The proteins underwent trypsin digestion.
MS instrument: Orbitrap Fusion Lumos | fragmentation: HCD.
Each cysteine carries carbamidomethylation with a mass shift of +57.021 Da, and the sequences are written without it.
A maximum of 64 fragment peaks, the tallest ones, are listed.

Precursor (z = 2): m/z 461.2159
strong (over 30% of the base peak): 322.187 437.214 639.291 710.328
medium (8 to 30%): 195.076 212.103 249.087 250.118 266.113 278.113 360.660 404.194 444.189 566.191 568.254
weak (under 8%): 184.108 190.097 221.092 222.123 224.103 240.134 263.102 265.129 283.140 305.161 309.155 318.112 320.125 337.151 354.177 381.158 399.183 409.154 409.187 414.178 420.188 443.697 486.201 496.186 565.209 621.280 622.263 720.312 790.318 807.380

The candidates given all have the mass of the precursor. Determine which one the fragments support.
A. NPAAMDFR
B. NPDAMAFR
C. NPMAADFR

Answer: A
The b and y ion matches total 10 for A, 5 for B and 7 for C.

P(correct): 0.99
Assigned peaks:
- 184.108: a2
- 195.076: b2-NH3
- 212.103: b2
- 240.134: int. PAA
- 263.102: int. DF
- 265.129: b3-H2O
- 266.113: b3-NH3
- 283.140: b3
- 305.161: y2-NH3
- 318.112: int. AMD
- 322.187: y2
- 337.151: b4-NH3
- 354.177: b4
- 404.194: y7²⁺
- 420.188: y3-NH3
- 437.214: y3
- 486.201: int. PAAMD
- 568.254: y4
- 621.280: y5-H2O
- 622.263: y5-NH3
- 639.291: y5
- 710.328: y6
- 807.380: y7